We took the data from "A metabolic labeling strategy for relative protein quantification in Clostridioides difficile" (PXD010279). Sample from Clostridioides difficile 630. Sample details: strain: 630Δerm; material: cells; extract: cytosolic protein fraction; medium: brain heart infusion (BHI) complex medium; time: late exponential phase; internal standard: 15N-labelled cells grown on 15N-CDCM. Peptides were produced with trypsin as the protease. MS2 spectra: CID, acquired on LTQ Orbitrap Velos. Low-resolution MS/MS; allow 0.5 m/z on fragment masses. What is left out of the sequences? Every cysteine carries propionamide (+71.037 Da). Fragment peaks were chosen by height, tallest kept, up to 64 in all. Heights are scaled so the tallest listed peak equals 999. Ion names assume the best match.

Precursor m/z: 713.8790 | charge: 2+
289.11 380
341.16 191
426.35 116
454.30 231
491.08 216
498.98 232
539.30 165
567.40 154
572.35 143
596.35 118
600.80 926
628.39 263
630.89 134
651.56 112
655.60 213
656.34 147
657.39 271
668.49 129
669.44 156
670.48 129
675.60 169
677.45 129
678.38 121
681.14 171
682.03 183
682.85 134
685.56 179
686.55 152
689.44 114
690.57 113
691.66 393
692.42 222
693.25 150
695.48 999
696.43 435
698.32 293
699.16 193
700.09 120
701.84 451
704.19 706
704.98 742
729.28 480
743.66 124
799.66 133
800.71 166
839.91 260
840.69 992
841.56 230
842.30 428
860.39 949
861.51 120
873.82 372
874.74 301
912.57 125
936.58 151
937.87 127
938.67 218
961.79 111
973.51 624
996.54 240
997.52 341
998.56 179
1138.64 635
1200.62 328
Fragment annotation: 289.11 [y2 +NR]; 628.39 [y5 +HSD]; 729.28 [y6 +T]; 860.39 [y7 +M]; 973.51 [y8 +I]; 572.35 [y10++ +GL]; 1200.62 [y11 +G]; 600.80 [y11++]; 657.39 [y12++ +I]; 341.16 [b4]; 454.30 [b5 +L]; 567.40 [b6 +I]; 698.32 [b7 +M]; 936.58 [b9 +TH]; 1138.64 [b11 +SD]; 426.35 [a5]; 704.98 [p-H2O++]; 861.51 [y7 isotope]
Assignment: LIGGLIMTHSDNR
Match probability: 0.99
Calculated mass: 1425.7398 Da
Precursor error: +2.5 ppm
Intensity explained: 38%
Organism: Clostridioides difficile
Residues the ladder does not order: S10-D11, N12-R13